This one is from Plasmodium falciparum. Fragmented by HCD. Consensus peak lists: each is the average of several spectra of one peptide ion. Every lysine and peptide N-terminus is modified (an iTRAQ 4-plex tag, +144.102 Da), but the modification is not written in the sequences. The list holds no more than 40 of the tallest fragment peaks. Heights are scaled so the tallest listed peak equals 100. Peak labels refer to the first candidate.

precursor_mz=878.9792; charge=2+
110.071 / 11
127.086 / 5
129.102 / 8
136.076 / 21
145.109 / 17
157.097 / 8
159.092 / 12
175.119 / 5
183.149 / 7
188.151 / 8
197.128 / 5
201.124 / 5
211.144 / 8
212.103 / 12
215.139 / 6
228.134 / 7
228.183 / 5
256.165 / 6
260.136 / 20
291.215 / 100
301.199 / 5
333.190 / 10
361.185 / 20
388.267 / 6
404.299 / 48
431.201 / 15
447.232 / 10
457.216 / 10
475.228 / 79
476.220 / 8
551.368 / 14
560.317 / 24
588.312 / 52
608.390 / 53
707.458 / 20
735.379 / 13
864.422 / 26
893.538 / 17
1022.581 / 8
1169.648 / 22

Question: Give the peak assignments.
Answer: 291.215 (y1 +K), 404.299 (y2 +I), 551.368 (y3 +F), 608.390 (y4 +G), 707.458 (y5 +V), 893.538 (y6 +W), 1022.581 (y7 +E), 1169.648 (y8 +F), 260.136 (b1 +D), 361.185 (b2 +T), 475.228 (b3 +N), 588.312 (b4 +I), 735.379 (b5 +F), 864.422 (b6 +E), 457.216 (b3-H2O), 333.190 (a2), 447.232 (a3), 560.317 (a4), 129.102 (internal-VG-CO), 157.097 (internal-VG), 228.134 (internal-NI), 159.092 (imm(W)), 145.109 (whole tag)

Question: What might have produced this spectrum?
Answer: DTNIFEWVGFIK, 99%

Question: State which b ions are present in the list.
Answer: b1, b2, b3, b4, b5 and b6.

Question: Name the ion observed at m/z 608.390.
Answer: The peak at m/z 608.390 is assigned to y4, which represents the last 4 residues (GFIK), charge 1+.

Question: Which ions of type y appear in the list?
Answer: y1, y2, y3, y4, y5, y6, y7 and y8.